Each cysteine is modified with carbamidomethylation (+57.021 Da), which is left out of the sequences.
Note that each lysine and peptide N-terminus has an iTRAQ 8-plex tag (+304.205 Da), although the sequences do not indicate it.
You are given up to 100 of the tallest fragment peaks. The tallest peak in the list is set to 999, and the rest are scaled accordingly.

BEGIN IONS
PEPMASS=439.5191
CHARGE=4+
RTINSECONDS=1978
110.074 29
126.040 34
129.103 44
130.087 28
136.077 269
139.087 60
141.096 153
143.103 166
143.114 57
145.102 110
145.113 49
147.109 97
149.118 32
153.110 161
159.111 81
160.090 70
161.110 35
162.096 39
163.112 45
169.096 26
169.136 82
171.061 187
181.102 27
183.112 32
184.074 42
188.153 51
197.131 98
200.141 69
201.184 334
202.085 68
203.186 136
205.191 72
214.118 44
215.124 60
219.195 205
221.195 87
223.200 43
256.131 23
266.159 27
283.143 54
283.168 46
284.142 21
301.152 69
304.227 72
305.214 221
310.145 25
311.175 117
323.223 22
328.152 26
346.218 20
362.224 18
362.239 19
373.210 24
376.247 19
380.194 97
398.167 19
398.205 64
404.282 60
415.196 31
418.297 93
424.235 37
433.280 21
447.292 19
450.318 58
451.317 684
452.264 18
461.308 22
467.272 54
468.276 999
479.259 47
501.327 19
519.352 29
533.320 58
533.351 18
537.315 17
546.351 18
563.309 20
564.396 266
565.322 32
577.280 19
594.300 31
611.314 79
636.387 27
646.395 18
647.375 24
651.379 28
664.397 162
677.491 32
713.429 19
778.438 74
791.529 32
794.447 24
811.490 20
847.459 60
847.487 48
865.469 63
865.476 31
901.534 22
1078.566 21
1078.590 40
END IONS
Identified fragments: y1 451.317; y2 564.396; y3 677.491; y4 791.529; b1 468.276; b2 565.322; b3 664.397; b4 778.438; b5 865.469; b7 1078.590; b5-H2O 847.459; int(VNS) 301.152; int(PVNS) 398.205; int(NSVN) 415.196; int(PVNSVN) 611.314; Imm-Y 136.077; cleaved tag 305.214
Best hit: YPVNSVNILK [almost certain, 99%]
Modifications: only the fixed ones
Calculated monoisotopic mass: 1754.0552 Da
Precursor error: -4.5 ppm
Share of listed intensity explained: 41%
Bonds covered: 9 of 9
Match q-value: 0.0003
Taxon: Mus musculus
Precursor neutral mass: 1754.047 Da
Order not fixed by the main ion series: none

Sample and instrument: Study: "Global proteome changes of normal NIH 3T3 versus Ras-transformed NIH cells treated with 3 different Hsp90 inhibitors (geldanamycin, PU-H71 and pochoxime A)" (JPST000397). Taxon: Mus musculus. The enzyme used for digestion was trypsin. Recorded on TripleTOF 5600.